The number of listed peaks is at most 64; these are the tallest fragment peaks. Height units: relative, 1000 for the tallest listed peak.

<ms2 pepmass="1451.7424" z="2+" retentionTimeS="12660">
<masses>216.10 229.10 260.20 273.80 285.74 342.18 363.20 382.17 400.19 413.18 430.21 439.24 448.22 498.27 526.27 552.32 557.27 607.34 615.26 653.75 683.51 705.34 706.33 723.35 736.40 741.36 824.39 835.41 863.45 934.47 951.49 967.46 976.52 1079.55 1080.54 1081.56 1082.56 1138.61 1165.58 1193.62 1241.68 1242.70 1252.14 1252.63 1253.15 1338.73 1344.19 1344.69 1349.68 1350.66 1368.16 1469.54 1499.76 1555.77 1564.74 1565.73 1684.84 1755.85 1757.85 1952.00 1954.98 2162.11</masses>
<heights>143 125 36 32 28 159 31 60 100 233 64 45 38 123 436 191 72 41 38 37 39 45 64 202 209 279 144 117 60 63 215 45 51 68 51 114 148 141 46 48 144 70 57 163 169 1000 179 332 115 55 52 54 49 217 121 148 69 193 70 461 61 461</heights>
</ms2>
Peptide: SQPSPMLPLPVAEGC[+57.0215]PPPALTEEMLLK [0.90]
Formula: C129H212N30O39S3 | Intensity explained: 68% | Cleavages seen: 11 of 26 | Order not fixed by the main ion series: S1-Q2, P3-S4, P5-L7, P8-L9, P10-V11, G14-C15, P17-L20, T21-L25, L26-K27
Peak identities: 1338.73 y12, 1952.00 y18, 2162.11 y20, 526.27 internal PSPML, 1344.69 y25^2+ isotope, 741.36 b7, 413.18 internal PSPM, 1555.77 y14, 951.49 b9, 723.35 b7-18, 1755.85 y16, 552.32 internal PMLPL, 1344.19 y25^2+, 342.18 internal PML, 1241.68 y11, 216.10 b2, 229.10 internal PM, 1564.74 b15, 1081.56 y20^2+, 400.19 b4, 1684.84 y15, 934.47 b9-17, 382.17 b4-18, 863.45 y7, 1252.14 y23^2+, 439.24 internal PMLP, 607.34 internal PLPVAE, 260.20 y2, 363.20 internal PPPA

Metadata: The sample material stems from Homo sapiens. Conditions of this sample: strain: K562; treatment: none (nuclear proteome); extract: nuclear extract, FASP digest; method: label-free, SAX fractionation; fraction: SAX pH 3. Proteolytic enzyme: trypsin. The data were collected using HCD fragmentation.